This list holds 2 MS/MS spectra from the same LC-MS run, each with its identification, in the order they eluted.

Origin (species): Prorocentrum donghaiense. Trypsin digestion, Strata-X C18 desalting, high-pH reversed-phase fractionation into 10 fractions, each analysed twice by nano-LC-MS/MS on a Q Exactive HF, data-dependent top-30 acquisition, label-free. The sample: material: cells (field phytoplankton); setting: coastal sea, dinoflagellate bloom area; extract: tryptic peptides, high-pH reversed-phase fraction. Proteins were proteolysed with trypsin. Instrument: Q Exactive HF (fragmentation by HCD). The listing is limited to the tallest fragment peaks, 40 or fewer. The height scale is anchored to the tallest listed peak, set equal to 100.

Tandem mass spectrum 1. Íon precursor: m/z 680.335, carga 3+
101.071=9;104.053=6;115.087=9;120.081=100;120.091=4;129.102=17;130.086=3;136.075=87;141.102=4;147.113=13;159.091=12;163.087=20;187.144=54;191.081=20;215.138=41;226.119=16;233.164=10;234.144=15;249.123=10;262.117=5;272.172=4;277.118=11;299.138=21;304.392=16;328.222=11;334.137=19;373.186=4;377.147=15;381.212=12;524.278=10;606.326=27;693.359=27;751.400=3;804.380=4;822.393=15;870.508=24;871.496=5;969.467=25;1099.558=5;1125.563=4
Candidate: TIIWN(deam)GPMGVFESPQFSK
Match probability: 0.90
Theoretical neutral mass: 2037.9870 Da
Peak annotations:
  147.113 y1
  234.144 y2
  381.212 y3
  606.326 y5
  693.359 y6
  822.393 y7
  969.467 y8
  1125.563 y10
  215.138 b2
  328.222 b3
  129.102 y1-H2O
  130.086 y1-NH3
  804.380 y7-H2O
  187.144 a2
  226.119 internal-PQ
  249.123 internal-FE-CO
  277.118 internal-FE
  373.186 internal-PQF
  101.071 Q immonium
  104.053 M immonium
  120.081 F immonium
  159.091 W immonium

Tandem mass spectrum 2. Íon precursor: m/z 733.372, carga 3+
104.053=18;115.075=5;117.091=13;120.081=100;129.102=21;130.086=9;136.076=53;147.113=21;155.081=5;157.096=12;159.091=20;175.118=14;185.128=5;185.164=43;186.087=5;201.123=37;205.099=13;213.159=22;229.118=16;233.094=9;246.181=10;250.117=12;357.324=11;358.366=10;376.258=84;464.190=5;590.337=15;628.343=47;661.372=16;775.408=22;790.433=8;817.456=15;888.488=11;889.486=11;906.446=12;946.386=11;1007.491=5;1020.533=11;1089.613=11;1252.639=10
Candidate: DLYANVVLSGGTTMFPGIGER via the M+1 peak
Match probability: 0.90
Theoretical neutral mass: 2196.0885 Da
Peak annotations:
  175.118 y1
  628.343 y6
  906.446 y8
  1007.491 y9
  229.118 b2
  775.408 b7
  888.488 b8
  201.123 a2
  155.081 internal-PG
  185.164 internal-VL-CO
  186.087 internal-AN
  205.099 internal-TM-CO
  213.159 internal-VL
  233.094 internal-TM
  104.053 M immonium
  120.081 F immonium
  136.076 Y immonium
  889.486 b8 13C